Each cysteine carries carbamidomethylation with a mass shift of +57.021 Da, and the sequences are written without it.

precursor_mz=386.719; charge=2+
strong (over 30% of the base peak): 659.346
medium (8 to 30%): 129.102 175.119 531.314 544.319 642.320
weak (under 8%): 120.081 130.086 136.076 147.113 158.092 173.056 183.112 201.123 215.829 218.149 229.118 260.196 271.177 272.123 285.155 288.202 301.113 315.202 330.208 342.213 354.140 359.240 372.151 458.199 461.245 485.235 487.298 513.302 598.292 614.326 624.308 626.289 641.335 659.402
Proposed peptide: IN[Deamidated]GQAIR
Confidence: 0.99
Not ruled out: none close
Mods: deamidation on N2
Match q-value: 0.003
Annotation: y6 659.346; y5 544.319; y1 175.119; y6-17 642.320; y3 359.240; y4 487.298; N[Deamidated]GQA internal 372.151; y2 288.202; b2 229.118; N[Deamidated]GQ internal 301.113; y3-17 342.213; y2-17 271.177; y1-17 158.092; a2 201.123; b5 485.235; N[Deamidated]G internal 173.056

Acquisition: The sample: organism: microbial mat metagenome (Epsilon- and Gammaproteobacteria); material: filamentous microbial biofilm; setting: shallow-water marine gas vent, about 3 m depth; extract: total protein, Laemmli buffer and urea, in-gel trypsin digest; method: label-free nanoLC-MS/MS, C18, Q Exactive HF, data-dependent acquisition. Digest: trypsin.